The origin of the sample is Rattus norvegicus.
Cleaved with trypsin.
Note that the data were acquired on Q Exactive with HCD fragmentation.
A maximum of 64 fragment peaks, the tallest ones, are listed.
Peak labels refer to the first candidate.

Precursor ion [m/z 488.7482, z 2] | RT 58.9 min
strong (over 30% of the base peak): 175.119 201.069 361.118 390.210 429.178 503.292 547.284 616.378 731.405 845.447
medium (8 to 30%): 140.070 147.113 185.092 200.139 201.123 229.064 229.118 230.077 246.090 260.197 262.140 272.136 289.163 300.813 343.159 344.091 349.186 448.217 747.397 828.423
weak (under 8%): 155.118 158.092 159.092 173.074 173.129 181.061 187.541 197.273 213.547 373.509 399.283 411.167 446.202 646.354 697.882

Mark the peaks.
175.119,y1 +R
289.163,y2 +N
390.210,y3 +T
503.292,y4 +L
616.378,y5 +L
731.405,y6 +D
845.447,y7 +N
246.090,b2 +MN
361.118,b3 +D
158.092,y1-NH3
272.136,y2-NH3
828.423,y7-NH3
229.064,b2-NH3
344.091,b3-NH3
201.123,int. DL-CO
229.118,int. DL
230.077,int. ND
343.159,int. NDL

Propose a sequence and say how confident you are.
MNDLLTNR, probability 0.99

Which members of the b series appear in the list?
b2 and b3.

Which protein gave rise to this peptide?
Liver carboxylesterase B-1 (Q63010), residues 97 to 104 (shared; other genes: 4).

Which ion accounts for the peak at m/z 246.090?
Ion: b2. m/z: 246.090. Corresponds to the first 2 residues (MN), charge 1+.